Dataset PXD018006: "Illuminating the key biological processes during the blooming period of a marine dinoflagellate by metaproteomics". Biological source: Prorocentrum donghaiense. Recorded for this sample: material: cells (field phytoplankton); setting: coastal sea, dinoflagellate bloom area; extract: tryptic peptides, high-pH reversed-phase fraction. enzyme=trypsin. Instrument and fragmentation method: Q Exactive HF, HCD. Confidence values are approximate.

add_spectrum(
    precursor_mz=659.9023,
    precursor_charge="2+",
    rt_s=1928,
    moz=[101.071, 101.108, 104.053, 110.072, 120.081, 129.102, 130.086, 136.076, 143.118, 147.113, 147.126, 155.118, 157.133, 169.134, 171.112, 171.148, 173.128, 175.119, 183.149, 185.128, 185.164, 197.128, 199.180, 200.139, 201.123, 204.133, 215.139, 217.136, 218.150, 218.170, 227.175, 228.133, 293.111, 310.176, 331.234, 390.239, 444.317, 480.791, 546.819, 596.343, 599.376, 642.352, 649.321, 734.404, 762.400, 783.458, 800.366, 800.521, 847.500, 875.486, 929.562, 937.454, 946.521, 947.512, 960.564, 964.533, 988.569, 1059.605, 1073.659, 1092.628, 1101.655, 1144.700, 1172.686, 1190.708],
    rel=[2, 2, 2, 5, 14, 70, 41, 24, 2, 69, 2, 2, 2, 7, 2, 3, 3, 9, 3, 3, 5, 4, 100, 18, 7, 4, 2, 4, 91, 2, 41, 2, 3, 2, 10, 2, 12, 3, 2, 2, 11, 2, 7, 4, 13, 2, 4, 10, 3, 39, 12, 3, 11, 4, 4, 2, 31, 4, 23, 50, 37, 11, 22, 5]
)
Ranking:
1) IIYEKLDLIAK (prob. 0.98)
Modified residues: none
Calculated monoisotopic mass: 1317.7908 Da
Precursor error: -0.6 ppm
Backbone bonds with an ion: 7 of 10
Source protein: CCT-eta (PCOR1329_LOCUS71516, A0ABN9WXP4)
Location: 275-285
Observed mass: 1317.790 Da
Termini: one end was not made by the enzyme
Residues whose order the peaks leave open: K5-D7
Assigned peaks: 199.180 a2, 218.150 y2, 129.102 y1-H2O, 147.113 y1, 1092.628 y9, 227.175 b2, 130.086 y1-NH3, 875.486 b7, 1101.655 b9, 988.569 b8, 136.076 imm. Y, 1073.659 a9, 1172.686 b10, 200.139 y2-H2O, 929.562 y8, 444.317 y4, 1144.700 a10, 331.234 y3, 800.521 y7, 201.123 y2-NH3, 293.111 YE internal, 185.128 IA internal, 157.133 IA-CO internal, 101.108 imm. K, 390.239 b3, 546.819 y9^2+